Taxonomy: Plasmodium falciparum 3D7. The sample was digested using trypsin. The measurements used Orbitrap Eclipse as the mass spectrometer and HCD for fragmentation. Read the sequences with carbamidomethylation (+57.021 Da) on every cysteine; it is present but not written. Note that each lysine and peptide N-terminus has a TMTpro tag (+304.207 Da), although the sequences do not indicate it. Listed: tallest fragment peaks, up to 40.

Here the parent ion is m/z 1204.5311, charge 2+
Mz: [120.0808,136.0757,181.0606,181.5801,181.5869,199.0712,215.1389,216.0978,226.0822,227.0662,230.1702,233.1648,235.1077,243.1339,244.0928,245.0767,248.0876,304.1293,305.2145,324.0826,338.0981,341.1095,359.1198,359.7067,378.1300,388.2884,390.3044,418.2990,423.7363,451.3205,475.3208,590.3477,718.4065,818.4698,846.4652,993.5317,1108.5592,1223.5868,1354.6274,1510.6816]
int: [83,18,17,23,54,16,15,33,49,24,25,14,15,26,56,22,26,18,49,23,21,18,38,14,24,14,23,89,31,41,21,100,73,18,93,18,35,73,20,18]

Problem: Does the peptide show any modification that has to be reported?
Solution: The answer is no.

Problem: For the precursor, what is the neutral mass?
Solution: 2407.048 Da [(m/z − 1.00728) × 2].

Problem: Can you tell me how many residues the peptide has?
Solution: A total of 18 residues.

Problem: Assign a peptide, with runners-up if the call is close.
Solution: {"LGDQQFDDMSSFLENEDN": 0.99}

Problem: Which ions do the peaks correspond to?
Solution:
y2: 248.0876
b1: 418.2990
b2: 475.3208
b3: 590.3477
b4: 718.4065
b5: 846.4652
b6: 993.5317
b7: 1108.5592
b8: 1223.5868
b9: 1354.6274
y3-H2O: 359.1198
b11-H2O: 1510.6816
a1: 390.3044
a5: 818.4698
internal LE-CO: 215.1389
internal DQ-CO: 216.0978
internal ED-H2O: 227.0662
internal SF: 235.1077
internal LE: 243.1339
internal DQ: 244.0928
internal ED: 245.0767
internal FDD: 378.1300
imm. F: 120.0808
tag ion: 305.2145